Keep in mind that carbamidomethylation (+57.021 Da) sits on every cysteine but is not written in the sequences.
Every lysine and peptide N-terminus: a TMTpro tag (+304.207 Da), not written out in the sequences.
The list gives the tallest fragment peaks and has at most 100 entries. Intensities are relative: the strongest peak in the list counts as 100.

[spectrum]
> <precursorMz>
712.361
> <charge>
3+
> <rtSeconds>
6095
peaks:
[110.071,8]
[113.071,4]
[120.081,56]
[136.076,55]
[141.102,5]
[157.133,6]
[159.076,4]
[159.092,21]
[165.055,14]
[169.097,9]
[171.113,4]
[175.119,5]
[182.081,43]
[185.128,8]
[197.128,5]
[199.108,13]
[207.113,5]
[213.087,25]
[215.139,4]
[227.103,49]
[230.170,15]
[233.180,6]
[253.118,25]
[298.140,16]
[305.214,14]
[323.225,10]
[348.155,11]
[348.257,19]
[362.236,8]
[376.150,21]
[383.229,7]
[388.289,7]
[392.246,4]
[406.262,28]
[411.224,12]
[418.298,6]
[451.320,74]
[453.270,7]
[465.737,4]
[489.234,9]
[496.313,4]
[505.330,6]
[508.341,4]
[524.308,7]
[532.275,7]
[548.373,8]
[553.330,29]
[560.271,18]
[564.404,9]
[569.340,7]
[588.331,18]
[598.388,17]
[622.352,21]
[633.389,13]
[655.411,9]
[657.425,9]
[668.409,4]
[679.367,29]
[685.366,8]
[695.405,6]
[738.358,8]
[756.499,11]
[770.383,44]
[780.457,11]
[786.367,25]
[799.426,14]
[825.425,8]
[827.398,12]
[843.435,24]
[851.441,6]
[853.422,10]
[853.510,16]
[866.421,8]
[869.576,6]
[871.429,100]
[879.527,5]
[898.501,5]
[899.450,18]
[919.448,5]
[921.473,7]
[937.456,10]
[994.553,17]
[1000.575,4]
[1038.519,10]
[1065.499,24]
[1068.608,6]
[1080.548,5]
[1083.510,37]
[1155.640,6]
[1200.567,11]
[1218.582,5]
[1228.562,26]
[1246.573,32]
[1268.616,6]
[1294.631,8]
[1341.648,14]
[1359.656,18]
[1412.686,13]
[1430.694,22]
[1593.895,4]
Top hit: TFCGTPDYIAPEIIAY
Posterior probability: 99%
Intensity explained: 48%
Neutral mass: 2134.061 Da
Peptide ends: one end was not made by the enzyme
Fragment assignments: 120.081 is imm F; 136.076 is imm Y; 182.081 is y(1); 253.118 is y(2); 298.140 is internal-APE; 305.214 is cleaved tag; 376.150 is internal-PDY; 406.262 is b(1); 411.224 is internal-IAPE; 453.270 is internal-PEII; 489.234 is internal-PDYI; 524.308 is internal-PEIIA; 553.330 is b(2); 560.271 is internal-PDYIA; 685.366 is a(3); 770.383 is b(4); 843.435 is a(5); 853.422 is b(5)-H2O; 871.429 is b(5); 1065.499 is b(7)-H2O; 1083.510 is b(7); 1218.582 is a(8); 1228.562 is b(8)-H2O; 1246.573 is b(8); 1341.648 is b(9)-H2O; 1359.656 is b(9); 1412.686 is b(10)-H2O; 1430.694 is b(10)

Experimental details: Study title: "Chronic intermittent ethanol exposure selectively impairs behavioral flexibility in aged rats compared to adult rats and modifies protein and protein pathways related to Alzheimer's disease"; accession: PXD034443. Organism: Rattus norvegicus. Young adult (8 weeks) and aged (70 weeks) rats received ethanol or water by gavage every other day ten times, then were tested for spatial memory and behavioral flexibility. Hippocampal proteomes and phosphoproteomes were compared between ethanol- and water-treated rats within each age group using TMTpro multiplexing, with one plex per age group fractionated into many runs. Sample details: material: hippocampus; time: young adult (8 weeks old at start); tmt mix: ethanol gavage and water gavage rats; fraction: 22. Protease used: trypsin. The instrument in this experiment was Q Exactive HF.